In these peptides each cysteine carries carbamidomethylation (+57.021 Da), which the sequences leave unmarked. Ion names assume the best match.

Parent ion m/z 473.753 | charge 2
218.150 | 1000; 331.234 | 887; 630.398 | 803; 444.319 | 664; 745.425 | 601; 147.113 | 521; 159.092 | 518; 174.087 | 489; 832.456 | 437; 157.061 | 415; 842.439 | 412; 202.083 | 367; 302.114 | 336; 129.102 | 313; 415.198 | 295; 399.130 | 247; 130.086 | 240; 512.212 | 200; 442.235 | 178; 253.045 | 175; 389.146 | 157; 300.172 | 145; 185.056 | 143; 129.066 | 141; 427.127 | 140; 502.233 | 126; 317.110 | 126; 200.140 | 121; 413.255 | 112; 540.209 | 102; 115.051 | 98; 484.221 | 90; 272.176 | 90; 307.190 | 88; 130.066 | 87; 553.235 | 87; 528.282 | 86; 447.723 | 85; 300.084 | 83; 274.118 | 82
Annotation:
| m/z | ion |
|---|---|
| 147.113 | y1 |
| 218.150 | y2 |
| 331.234 | y3 |
| 444.319 | y4 |
| 630.398 | y5 |
| 745.425 | y6 |
| 832.456 | y7 |
| 202.083 | b2 |
| 317.110 | b3 |
| 129.102 | y1-18 |
| 130.086 | y1-17 |
| 200.140 | y2-18 |
| 307.190 | y5-17^2 |
| 185.056 | b2-17 |
| 300.084 | b3-17 |
| 174.087 | a2 |
| 272.176 | int WL-28 |
| 274.118 | int DW-28 |
| 300.172 | int WL |
| 302.114 | int DW |
| 389.146 | int SDW |
| 413.255 | int WLL |
| 415.198 | int DWL |
| 502.233 | int SDWL |
| 528.282 | int DWLL |
| 159.092 | immonium W |
Peptide matches: {"NSDWLLAK": "very high, 99%"}
Mods: none
Formula: C43H67N11O13
Theoretical neutral mass: 945.4920 Da
From protein: NAD-capped RNA hydrolase NUDT12 (NUDT12, Q9BQG2)
Position in protein: 135-142
Protein's organism: Homo sapiens
Measured neutral mass: 945.491 Da

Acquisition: Organism(s): Homo sapiens. Precursor fragmentation: HCD.